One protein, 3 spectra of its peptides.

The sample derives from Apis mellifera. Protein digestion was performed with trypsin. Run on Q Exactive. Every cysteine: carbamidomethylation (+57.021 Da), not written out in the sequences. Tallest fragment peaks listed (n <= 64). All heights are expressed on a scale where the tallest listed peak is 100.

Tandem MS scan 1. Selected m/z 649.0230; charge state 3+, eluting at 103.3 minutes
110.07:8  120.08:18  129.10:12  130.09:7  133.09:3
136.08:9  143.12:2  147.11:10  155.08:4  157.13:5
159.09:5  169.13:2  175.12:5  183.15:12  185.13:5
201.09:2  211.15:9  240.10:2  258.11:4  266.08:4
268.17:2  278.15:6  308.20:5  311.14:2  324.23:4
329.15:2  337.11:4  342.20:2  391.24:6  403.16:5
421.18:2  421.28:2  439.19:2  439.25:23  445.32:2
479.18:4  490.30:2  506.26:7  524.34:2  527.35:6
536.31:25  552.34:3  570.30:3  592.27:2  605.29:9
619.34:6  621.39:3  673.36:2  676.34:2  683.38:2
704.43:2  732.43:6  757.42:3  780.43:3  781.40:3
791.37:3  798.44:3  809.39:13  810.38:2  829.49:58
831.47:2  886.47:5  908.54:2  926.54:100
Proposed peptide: LAEQYFGPLPPLIDIMK, probability 0.99
Assigned peaks:
y8+: 926.54
y7+: 829.49
internal PPLID: 536.31
internal PLID: 439.25
imm. F: 120.08
b7+: 809.39
y1-H2O+: 129.10
internal PL-CO: 183.15
y1+: 147.11
imm. Y: 136.08
b5+: 605.29
internal PL: 211.15
y4+: 506.26
y1-NH3+: 130.09
y5+: 619.34
y6+: 732.43
y3+: 391.24
y2+: 278.15
internal PLP: 308.20
a2+: 157.13
b2+: 185.13
internal EQ: 258.11
internal PLI: 324.23
internal GP: 155.08
internal PLIDI: 552.34
b7-H2O+: 791.37
y8-H2O+: 908.54
internal LID: 342.20
internal YF: 311.14
internal AEQ: 329.15
internal QYF: 439.19
internal PLIDIM: 683.38
internal LPPL: 421.28
internal GPL: 268.17
internal EQ-H2O: 240.10
internal AE: 201.09

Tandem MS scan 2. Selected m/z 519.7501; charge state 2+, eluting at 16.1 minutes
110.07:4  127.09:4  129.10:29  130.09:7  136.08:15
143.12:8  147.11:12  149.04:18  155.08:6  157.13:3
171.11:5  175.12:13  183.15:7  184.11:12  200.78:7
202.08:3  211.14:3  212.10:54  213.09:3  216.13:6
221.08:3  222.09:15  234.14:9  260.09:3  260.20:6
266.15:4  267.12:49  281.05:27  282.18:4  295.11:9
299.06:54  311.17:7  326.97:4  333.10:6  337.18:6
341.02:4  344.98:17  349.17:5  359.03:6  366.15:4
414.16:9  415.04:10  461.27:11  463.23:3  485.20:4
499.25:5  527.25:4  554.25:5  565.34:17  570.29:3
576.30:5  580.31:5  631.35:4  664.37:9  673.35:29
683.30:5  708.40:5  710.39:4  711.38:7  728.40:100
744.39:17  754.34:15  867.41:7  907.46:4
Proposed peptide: MYAPDSNIK, probability 0.99
Assigned peaks:
a2+: 267.12
y1-H2O+: 129.10
y6+: 673.35
y7+: 744.39
imm. Y: 136.08
y1+: 147.11
y4+: 461.27
internal PDSN: 414.16
b2+: 295.11
y1-NH3+: 130.09
y6++: 337.18
y2+: 260.20
y5+: 576.30
y8+: 907.46
internal PDSNI: 527.25
b3+: 366.15

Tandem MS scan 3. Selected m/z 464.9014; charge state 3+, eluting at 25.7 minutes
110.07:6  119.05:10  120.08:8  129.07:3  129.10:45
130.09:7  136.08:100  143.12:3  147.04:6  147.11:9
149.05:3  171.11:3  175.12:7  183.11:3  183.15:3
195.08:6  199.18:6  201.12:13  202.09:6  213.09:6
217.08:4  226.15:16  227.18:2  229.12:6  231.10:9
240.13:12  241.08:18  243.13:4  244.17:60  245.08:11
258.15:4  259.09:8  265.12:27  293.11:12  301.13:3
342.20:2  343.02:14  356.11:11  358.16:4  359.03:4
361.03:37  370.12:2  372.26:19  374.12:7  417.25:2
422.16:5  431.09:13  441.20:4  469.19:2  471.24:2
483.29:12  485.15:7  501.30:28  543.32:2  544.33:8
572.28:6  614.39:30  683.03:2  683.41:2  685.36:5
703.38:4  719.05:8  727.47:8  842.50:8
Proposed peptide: YEEEDLLEKPK, probability 0.99
Assigned peaks:
imm. Y: 136.08
y2+: 244.17
y1-H2O+: 129.10
y5+: 614.39
y4+: 501.30
a2+: 265.12
y3+: 372.26
internal EE-H2O: 241.08
y2-H2O+: 226.15
internal DL-CO: 201.12
b2+: 293.11
internal EK-H2O: 240.13
y4-H2O+: 483.29
internal ED: 245.08
internal EED-H2O: 356.11
y1+: 147.11
internal EE-CO: 231.10
y6+: 727.47
y7+: 842.50
internal EE: 259.09
y1-NH3+: 130.09
internal EED: 374.12
internal LL-CO: 199.18
internal DL: 229.12
b3+: 422.16
internal ED-CO: 217.08
internal LE: 243.13
internal EDL: 358.16
internal EK: 258.15
internal EDLL: 471.24
internal DLL: 342.20
internal LL: 227.18

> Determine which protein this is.
UDP-glucuronosyltransferase 1-3 (LOC413043, A0A7M7MKM0).

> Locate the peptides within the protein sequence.
MYAPDSNIK (127-135), LAEQYFGPLPPLIDIMK (228-244), YEEEDLLEKPK (334-344).

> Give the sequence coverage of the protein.
Out of 529 residues, 37; that is 7%.